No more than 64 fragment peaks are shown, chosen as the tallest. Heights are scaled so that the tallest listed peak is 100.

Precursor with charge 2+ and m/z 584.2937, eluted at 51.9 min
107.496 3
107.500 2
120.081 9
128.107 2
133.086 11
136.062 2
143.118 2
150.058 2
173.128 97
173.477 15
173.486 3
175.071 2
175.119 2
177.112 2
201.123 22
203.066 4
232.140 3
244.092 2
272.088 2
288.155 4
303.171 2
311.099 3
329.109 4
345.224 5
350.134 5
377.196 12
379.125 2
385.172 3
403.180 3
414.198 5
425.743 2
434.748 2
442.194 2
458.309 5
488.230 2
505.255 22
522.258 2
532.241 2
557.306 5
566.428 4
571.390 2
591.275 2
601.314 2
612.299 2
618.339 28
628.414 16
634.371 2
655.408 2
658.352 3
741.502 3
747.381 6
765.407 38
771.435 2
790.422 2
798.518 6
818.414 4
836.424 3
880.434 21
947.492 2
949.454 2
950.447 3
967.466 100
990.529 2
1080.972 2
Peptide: SLSDFLQRAM
Certainty: very strong
Mods: none | Explained intensity: 72% | Taxon: Alicyclobacillus acidoterrestris | Neutral mass: 1166.573 Da
Peak assignments:
| m/z | ion |
|---|---|
| 150.06 | y1 |
| 377.20 | y3 |
| 505.26 | y4 |
| 618.34 | y5 |
| 765.41 | y6 |
| 880.43 | y7 |
| 967.47 | y8 |
| 201.12 | b2 |
| 288.16 | b3 |
| 403.18 | b4 |
| 947.49 | b8 |
| 488.23 | y4-NH3 |
| 601.31 | y5-NH3 |
| 949.45 | y8-H2O |
| 950.45 | y8-NH3 |
| 385.17 | b4-H2O |
| 532.24 | b5-H2O |
| 173.13 | a2 |
| 175.07 | int SD-CO |
| 203.07 | int SD |
| 350.13 | int SDF |
| 120.08 | imm(F) |

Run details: The specimen is from Alicyclobacillus acidoterrestris. The study asks how the juice-spoilage bacterium Alicyclobacillus acidoterrestris responds to acid stress at the level of protein phosphorylation. Log-phase cells were moved into medium at pH 2.0, 2.5, 3.0 or 4.0 (control) for 20 or 60 minutes and analysed by quantitative phosphoproteomics. The sample: material: cells; medium: AAM medium. Digestion enzyme: trypsin. Instrument: Q Exactive HF, HCD.